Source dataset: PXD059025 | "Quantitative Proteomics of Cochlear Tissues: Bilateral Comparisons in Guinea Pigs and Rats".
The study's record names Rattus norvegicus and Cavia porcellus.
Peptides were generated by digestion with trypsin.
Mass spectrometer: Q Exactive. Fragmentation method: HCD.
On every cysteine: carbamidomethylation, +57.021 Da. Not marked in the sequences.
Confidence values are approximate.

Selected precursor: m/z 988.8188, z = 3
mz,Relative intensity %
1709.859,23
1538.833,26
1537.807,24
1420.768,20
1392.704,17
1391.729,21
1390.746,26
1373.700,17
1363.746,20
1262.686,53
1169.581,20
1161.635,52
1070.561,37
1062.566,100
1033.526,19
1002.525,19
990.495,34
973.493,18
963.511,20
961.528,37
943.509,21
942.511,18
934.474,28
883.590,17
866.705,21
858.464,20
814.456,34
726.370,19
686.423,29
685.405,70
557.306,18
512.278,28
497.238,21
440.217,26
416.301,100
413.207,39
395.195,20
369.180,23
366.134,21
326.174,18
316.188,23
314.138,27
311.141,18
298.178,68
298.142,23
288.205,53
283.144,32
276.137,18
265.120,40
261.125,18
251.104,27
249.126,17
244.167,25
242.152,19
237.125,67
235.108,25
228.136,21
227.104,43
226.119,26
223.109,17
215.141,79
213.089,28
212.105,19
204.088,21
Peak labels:
  416.301 y3 +IRK
  685.405 y6 +GPD
  814.456 y7 +E
  961.528 y8 +F
  1062.566 y9 +T
  1161.635 y10 +V
  1262.686 y11 +T
  1390.746 y12 +Q
  1537.807 y13 +F
  1709.859 y15 +GD
  215.141 b2 +TL
  316.188 b3 +T
  943.509 y8-18
  298.178 b3-18
  326.174 int PDI
  366.134 int SYD
ID: TLTYFSYDYTGDFQTVTFEGPDIRK
ID confidence: near certain, 99%
Alternative assignments: none found
Formula: C137H194N30O44
Monoisotopic mass: 2963.3865 Da
Precursor mass error: +16.2 ppm
Explained intensity: 38%
Bonds covered: 12 of 24
Neutral mass: 2963.435 Da
Stretches of unproven order: T1-L2, Y4-T10, G11-D12, G20-D22, I23-K25